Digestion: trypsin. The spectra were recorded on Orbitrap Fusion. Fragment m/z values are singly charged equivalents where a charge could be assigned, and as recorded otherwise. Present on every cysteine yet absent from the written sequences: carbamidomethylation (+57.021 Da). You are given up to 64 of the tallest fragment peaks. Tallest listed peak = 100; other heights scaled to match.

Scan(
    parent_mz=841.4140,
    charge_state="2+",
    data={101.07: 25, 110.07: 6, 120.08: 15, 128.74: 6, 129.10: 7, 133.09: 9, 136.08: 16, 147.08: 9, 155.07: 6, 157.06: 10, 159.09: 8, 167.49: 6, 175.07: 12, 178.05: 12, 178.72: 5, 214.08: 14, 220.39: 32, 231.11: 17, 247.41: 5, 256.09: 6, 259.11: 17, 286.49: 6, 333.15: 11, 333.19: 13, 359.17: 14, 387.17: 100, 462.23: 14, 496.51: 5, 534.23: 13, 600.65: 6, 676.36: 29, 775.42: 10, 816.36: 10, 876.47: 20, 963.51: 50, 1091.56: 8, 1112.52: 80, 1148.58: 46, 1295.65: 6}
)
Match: [Gln->pyro-Glu]-QFQFGQSTVTLETGR
Conf.: 0.99
Close rivals: -
Calculated mass: 1680.8107 Da
Error: +1.6 ppm
Bonds covered: 10 of 14
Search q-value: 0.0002
Precursor neutral mass: 1680.813 Da
Annotation: 387.17 is b3+, 963.51 is y9+, 1148.58 is y11+, 676.36 is y6+, 101.07 is immonium Q, 876.47 is y8+, 259.11 is b2+, 231.11 is a2+, 120.08 is immonium F, 359.17 is a3+, 462.23 is y4+, 534.23 is b4+, 333.19 is y3+, 775.42 is y7+, 1091.56 is y10+, 1295.65 is y12+